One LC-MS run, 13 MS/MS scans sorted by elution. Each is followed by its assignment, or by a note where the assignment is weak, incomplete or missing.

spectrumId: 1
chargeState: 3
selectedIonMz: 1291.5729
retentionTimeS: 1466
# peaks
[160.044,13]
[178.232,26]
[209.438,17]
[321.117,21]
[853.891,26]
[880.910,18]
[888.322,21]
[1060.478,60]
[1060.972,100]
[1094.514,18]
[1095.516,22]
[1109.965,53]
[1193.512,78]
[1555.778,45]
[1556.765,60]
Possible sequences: unidentified
Measured neutral mass: 3871.697 Da

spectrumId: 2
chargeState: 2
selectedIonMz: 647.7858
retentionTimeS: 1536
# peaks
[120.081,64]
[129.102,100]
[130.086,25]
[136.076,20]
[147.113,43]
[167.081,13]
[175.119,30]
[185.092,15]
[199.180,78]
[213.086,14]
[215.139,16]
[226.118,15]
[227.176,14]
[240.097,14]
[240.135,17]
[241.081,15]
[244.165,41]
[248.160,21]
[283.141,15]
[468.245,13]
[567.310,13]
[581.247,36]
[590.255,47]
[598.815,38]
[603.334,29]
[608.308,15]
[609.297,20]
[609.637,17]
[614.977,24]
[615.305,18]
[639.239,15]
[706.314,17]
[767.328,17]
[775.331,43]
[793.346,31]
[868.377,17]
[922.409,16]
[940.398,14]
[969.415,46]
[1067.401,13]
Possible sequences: no peptide assigned
Measured neutral mass: 1293.557 Da

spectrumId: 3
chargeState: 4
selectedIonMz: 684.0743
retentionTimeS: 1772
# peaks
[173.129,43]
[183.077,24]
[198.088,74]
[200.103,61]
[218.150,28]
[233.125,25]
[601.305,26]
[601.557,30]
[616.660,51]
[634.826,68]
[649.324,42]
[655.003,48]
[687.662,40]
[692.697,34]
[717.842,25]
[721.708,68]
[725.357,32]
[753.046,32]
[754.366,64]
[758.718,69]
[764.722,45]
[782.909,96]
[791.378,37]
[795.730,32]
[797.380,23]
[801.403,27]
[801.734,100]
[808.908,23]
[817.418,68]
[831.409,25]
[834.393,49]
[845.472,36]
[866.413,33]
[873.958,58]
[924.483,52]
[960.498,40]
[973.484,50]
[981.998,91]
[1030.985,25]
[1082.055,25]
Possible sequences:
* GSAQESLDTIS[+79.9663]PKNQHDEKELQAK 90%
Molecular formula: C110H182N33O46P
Bond coverage: 10 of 23
Measured neutral mass: 2732.268 Da
Fragment annotation: y2 at 218.150 | y7 at 845.472 | y8 at 960.498 | y13++ at 782.909 | y14++ at 866.413 | y16++ at 973.484 | y16+++ at 649.324 | y17++ at 1030.985 | y17+++ at 687.662 | y18+++ at 725.357 | y19+++ at 754.366 | y20+++ at 797.380 | y14-H3PO4++ at 817.418 | y15-H3PO4++ at 873.958 | y16-H3PO4++ at 924.483 | y17-H3PO4++ at 981.998 | y19-H3PO4++ at 1082.055 | b3-H2O at 198.088 | internal AQ at 200.103

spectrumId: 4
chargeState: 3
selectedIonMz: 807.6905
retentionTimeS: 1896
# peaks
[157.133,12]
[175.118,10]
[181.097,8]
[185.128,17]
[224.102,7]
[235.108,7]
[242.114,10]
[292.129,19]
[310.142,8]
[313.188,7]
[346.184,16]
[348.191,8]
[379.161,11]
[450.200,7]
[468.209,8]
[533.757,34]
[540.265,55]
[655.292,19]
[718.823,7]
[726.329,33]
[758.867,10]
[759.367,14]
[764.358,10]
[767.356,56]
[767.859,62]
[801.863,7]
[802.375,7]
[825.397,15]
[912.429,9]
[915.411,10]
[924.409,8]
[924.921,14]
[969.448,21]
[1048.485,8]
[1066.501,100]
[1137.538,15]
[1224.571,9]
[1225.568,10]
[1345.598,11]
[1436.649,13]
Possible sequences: not identified
Measured neutral mass: 2420.050 Da

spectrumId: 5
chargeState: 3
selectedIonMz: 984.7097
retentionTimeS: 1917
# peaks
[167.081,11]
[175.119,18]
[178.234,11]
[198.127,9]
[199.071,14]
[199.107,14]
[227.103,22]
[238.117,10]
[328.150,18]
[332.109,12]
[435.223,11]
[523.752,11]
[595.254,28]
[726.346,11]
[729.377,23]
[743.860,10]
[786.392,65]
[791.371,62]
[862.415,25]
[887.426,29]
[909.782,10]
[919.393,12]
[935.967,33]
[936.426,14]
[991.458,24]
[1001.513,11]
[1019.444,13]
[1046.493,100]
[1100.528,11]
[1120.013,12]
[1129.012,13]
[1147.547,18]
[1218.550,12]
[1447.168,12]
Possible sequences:
* DTDDQES[+79.9663]QHES[+79.9663]EQDFSKGPC[+57.0215]PTVR 35%
* DT[+79.9663]DDQES[+79.9663]QHESEQDFSKGPC[+57.0215]PTVR 10%
* DT[+79.9663]DDQESQHES[+79.9663]EQDFSKGPC[+57.0215]PTVR 10%
Measured neutral mass: 2951.107 Da
Fragment annotation, assuming the first: y1 at 175.119 | y6 at 729.377 | y7 at 786.392 | y9 at 1001.513 | b3 at 332.109 | b2-H2O at 199.071

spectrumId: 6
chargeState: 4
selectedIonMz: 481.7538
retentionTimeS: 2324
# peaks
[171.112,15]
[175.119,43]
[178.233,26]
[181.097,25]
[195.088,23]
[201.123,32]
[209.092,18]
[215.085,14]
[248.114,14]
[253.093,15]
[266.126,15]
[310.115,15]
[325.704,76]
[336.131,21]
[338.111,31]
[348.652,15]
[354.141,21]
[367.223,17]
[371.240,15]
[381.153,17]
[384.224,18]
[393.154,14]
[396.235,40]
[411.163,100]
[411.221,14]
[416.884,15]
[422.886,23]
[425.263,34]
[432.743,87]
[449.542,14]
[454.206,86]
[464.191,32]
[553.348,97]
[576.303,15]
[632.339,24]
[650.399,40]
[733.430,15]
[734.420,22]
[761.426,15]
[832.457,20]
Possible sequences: unassigned
Measured neutral mass: 1922.986 Da

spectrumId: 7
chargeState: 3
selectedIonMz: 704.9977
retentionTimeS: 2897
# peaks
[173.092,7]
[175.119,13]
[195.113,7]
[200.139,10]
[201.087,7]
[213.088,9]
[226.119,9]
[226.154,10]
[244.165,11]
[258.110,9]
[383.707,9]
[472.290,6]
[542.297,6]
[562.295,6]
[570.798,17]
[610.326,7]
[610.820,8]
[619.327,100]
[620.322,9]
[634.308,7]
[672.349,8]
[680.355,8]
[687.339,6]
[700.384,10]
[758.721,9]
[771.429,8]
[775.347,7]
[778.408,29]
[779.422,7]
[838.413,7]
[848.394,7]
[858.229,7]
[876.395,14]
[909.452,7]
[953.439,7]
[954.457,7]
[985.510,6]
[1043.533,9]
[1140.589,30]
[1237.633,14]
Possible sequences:
* KYPY[+79.9663]PM[+15.9949]PPLPDEGKTAGR 15%
* KY[+79.9663]PYPM[+15.9949]PPLPDEGKTAGR 15%
Measured neutral mass: 2111.971 Da
Fragment annotation, assuming the first: y1 at 175.119 | y10 at 1043.533 | y11 at 1140.589 | y11++ at 570.798 | y12 at 1237.633 | y12++ at 619.327 | b3++ at 195.113 | y7-H2O at 700.384 | y11-NH3++ at 562.295 | y12-H2O++ at 610.326 | y12-NH3++ at 610.820 | prec-H3PO4+++ at 672.349 | internal TA at 173.092

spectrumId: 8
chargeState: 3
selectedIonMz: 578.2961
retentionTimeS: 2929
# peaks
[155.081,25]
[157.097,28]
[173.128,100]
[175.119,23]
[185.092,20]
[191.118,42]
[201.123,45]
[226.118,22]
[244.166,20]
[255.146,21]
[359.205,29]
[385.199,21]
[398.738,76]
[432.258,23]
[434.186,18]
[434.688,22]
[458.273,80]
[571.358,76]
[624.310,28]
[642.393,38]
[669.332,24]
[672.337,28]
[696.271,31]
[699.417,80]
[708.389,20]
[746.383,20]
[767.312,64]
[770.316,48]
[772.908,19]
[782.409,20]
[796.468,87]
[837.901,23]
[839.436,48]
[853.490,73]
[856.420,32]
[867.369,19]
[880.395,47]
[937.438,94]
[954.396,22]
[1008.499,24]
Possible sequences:
* ATRS[+79.9663]AEALGPGALVSPR 50%
* AT[+79.9663]RSAEALGPGALVSPR 50%
Measured neutral mass: 1731.866 Da
Fragment annotation, assuming the first: y1 at 175.119 | y3 at 359.205 | y4 at 458.273 | y5 at 571.358 | y6 at 642.393 | y7 at 699.417 | y8 at 796.468 | y8++ at 398.738 | y9 at 853.490 | b6 at 696.271 | b7 at 767.312 | b8 at 880.395 | y2-NH3 at 255.146 | b2-H2O at 155.081 | b7-H3PO4 at 669.332 | b9-H3PO4 at 839.436 | internal SP-CO at 157.097 | internal SP at 185.092 | internal PGA at 226.118

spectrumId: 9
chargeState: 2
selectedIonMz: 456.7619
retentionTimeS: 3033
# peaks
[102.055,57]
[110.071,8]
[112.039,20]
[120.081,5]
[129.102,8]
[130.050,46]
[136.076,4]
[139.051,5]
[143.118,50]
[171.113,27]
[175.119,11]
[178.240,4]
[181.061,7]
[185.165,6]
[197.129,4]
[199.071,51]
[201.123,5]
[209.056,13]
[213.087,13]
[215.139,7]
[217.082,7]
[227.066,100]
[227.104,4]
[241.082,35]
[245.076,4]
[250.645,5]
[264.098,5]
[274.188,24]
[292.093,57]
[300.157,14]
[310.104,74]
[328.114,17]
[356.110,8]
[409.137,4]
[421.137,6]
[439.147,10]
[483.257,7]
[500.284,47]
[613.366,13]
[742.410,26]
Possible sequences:
* GIEIPEVR 85%
Molecular formula: C40H69N11O13
Bond coverage: 5 of 7
Measured neutral mass: 911.509 Da
Fragment annotation: y1 at 175.119 | y2 at 274.188 | y4 at 500.284 | y4++ at 250.645 | y5 at 613.366 | y6 at 742.410 | b2 at 171.113 | b3 at 300.157 | y4-NH3 at 483.257 | a2 at 143.118 | E immonium at 102.055

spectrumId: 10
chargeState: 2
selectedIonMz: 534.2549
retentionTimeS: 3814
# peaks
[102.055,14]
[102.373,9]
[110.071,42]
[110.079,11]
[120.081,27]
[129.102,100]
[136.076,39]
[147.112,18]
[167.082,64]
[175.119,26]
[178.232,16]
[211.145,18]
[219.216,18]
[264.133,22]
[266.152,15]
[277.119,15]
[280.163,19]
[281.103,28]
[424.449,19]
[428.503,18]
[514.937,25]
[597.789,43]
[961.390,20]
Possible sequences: not identified
Measured neutral mass: 1066.495 Da

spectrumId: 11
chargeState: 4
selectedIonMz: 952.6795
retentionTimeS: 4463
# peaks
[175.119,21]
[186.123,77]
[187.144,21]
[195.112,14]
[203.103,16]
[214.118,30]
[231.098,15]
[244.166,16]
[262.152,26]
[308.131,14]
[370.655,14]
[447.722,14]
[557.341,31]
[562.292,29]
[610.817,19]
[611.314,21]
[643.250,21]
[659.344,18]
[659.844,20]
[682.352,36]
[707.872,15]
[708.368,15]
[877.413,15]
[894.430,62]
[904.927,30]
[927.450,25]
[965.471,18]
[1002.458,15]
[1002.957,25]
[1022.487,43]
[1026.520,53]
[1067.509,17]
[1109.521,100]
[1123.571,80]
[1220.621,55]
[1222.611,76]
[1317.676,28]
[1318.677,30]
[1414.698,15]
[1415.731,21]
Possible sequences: none found
Measured neutral mass: 3806.689 Da

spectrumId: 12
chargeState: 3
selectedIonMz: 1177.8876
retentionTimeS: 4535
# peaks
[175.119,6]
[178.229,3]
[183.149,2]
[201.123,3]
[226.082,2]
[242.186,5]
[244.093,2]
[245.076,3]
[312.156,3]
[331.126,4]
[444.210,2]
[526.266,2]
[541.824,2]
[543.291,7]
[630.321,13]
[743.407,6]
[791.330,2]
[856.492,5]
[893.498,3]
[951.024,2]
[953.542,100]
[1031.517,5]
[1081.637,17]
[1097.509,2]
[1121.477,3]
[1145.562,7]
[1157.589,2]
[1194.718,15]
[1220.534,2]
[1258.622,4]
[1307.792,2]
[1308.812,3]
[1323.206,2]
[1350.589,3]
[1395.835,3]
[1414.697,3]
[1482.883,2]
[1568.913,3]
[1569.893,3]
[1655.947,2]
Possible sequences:
* ISENYS[+79.9663]DKSDVENADESSSSILKPLISPAAER 60%
* ISENYSDKS[+79.9663]DVENADESSSSILKPLISPAAER 35%
Measured neutral mass: 3530.641 Da
Fragment annotation, assuming the first: y1 at 175.119 | y5 at 543.291 | y6 at 630.321 | y7 at 743.407 | y8 at 856.492 | y9 at 953.542 | y10 at 1081.637 | y11 at 1194.718 | y12 at 1307.792 | y15 at 1568.913 | y16 at 1655.947 | b2 at 201.123 | b4 at 444.210 | y5-NH3 at 526.266 | b3-H2O at 312.156 | b7-H3PO4 at 791.330 | b10-H3PO4 at 1121.477 | b11-H3PO4 at 1220.534 | internal EN-H2O at 226.082 | internal LK at 242.186 | internal EN at 244.093 | internal DE at 245.076 | internal SEN at 331.126

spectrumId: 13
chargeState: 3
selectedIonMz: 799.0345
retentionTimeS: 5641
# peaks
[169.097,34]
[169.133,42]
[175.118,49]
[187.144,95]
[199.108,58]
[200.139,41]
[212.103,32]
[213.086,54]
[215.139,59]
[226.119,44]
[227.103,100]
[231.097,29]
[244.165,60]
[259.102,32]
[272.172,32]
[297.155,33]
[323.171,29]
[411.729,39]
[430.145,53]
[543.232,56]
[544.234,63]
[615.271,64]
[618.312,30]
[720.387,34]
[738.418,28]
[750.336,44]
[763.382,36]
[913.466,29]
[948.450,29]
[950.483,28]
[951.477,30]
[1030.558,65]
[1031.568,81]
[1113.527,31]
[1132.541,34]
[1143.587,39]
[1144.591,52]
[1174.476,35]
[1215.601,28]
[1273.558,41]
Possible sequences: unidentified
Measured neutral mass: 2394.082 Da

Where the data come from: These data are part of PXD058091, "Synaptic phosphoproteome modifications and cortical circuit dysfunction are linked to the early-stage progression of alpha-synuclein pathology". The sample under study is from Mus musculus. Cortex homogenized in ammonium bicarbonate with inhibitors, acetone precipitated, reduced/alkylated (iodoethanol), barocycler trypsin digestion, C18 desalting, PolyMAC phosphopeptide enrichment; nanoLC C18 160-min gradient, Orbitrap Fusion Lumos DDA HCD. Sample details: strain: C57; material: sensorimotor cortex homogenate; treatment: monomeric alpha-synuclein (control); time: 3 months post-injection; extract: phosphopeptide enrichment (PolyMAC). Digestion protease: trypsin. How were the spectra acquired? On Orbitrap Fusion Lumos, using HCD.